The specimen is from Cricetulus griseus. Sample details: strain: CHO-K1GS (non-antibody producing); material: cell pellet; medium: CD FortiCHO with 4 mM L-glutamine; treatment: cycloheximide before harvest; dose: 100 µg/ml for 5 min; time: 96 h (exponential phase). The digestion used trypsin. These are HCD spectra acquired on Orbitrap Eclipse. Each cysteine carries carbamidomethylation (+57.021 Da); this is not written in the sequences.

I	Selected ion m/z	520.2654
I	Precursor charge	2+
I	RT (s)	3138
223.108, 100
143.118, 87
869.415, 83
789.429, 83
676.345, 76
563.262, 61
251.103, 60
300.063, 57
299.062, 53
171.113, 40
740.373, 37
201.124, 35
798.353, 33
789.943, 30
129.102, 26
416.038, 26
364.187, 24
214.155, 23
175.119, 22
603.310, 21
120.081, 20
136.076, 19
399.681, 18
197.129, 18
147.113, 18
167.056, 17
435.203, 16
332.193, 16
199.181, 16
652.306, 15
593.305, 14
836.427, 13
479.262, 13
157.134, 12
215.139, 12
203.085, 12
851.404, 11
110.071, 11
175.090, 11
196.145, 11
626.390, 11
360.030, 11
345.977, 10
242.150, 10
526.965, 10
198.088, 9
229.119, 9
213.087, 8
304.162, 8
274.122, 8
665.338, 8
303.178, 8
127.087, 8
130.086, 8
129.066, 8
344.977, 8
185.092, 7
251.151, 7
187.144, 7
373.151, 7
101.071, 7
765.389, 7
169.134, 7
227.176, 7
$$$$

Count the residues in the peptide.
8 residues.

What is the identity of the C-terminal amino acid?
It is arginine (R).

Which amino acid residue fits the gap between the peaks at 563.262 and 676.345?
Observed 113.083, residue mass 113.084, matched to leucine or isoleucine (L/I).

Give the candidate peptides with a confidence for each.
SYLIQMER, high

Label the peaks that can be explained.
223.108 -> a2; 789.429 -> y6; 676.345 -> y5; 563.262 -> y4; 251.103 -> b2; 364.187 -> b3; 175.119 -> y1; 136.076 -> Y immonium; 435.203 -> y3; 304.162 -> y2; 101.071 -> Q immonium